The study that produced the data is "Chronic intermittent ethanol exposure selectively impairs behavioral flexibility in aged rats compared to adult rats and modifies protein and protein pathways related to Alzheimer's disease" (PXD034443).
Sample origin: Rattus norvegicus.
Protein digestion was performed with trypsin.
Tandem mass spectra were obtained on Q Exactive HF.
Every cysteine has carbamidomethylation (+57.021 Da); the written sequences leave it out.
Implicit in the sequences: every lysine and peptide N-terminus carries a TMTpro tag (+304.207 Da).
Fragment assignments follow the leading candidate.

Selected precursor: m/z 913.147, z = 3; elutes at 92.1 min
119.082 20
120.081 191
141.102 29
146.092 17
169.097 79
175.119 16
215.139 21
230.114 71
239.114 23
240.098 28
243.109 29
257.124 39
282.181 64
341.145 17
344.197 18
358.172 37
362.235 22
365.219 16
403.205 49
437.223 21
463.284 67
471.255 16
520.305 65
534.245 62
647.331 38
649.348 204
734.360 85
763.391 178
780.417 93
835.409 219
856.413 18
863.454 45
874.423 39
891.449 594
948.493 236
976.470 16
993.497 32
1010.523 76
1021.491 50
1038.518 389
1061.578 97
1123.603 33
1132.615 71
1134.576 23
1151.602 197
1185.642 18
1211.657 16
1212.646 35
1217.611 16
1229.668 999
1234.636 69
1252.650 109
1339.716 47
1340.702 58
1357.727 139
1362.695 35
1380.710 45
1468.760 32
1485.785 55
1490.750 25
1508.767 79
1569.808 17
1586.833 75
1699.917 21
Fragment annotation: y1 +R 175.119, y4 +GNG 403.205, y5 +M 534.245, y6 +I 647.331, y7 +S 734.360, y8 +T 835.409, y9 +I 948.493, y10 +I 1061.578, y11 +A 1132.615, y12 +P 1229.668, y13 +Q 1357.727, y14 +Q 1485.785, y15 +T 1586.833, y16 +L 1699.917, b1 +G 362.235, b2 +T 463.284, b3 +G 520.305, b4 +E 649.348, b5 +N 763.391, b6 +Q 891.449, b7 +F 1038.518, b8 +L 1151.602, b9 +T 1252.650, b10 +Q 1380.710, b11 +Q 1508.767, y12-H2O 1211.657, y12-NH3 1212.646, y13-H2O 1339.716, y13-NH3 1340.702, y14-NH3 1468.760, y15-NH3 1569.808, b6-NH3 874.423, b7-NH3 1021.491, b8-NH3 1134.576, b9-H2O 1234.636, b10-H2O 1362.695, b11-H2O 1490.750, a6 863.454, a7 1010.523, a8 1123.603, PA-CO internal 141.102, PA internal 169.097, LT internal 215.139, TQ internal 230.114, NQ internal 243.109, QQ internal 257.124, PAI internal 282.181, TQQ internal 358.172, LTQQ internal 471.255, immonium F 120.081
Top hit: GTGENQFLTQQPAIITSIMGNGR
Assignment confidence: confident
Alternatives: nothing close
Modified residues: only the fixed ones; Theoretical neutral mass: 2736.4190 Da; Explained intensity: 94%; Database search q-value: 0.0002; Organism: Rattus norvegicus; Observed mass: 2736.419 Da; Residues whose order the peaks leave open: G20-G22